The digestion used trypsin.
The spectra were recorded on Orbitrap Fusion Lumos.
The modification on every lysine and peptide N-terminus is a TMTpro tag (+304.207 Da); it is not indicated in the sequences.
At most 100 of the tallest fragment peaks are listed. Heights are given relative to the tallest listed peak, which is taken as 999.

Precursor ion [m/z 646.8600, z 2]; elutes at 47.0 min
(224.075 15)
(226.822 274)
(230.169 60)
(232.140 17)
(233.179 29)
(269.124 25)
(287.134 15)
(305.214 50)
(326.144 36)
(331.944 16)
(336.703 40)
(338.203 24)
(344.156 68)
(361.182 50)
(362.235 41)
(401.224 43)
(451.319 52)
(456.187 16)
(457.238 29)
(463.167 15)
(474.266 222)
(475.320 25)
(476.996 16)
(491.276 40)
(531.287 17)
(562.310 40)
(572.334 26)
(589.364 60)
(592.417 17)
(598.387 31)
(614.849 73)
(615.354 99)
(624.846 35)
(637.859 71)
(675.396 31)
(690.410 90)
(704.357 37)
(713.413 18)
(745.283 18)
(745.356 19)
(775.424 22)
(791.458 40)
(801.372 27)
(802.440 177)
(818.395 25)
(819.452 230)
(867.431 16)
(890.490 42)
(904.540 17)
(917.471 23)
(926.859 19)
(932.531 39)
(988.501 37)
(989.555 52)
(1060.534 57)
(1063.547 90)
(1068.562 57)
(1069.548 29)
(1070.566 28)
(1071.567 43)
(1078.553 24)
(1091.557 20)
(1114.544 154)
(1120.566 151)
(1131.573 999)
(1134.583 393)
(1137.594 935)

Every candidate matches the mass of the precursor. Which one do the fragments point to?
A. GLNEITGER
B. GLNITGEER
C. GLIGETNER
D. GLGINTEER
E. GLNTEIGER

E

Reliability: secure
Peak identities: 287.134 is y2-NH3, 305.214 is intact tag, 344.156 is y3-NH3, 361.182 is y3, 362.235 is b1, 457.238 is y4-NH3, 474.266 is y4, 475.320 is b2, 572.334 is b3-NH3, 589.364 is b3, 637.859 is precursor-H2O++, 690.410 is b4, 704.357 is y6, 791.458 is a5, 801.372 is y7-NH3, 818.395 is y7, 819.452 is b5, 904.540 is a6, 932.531 is b6, 989.555 is b7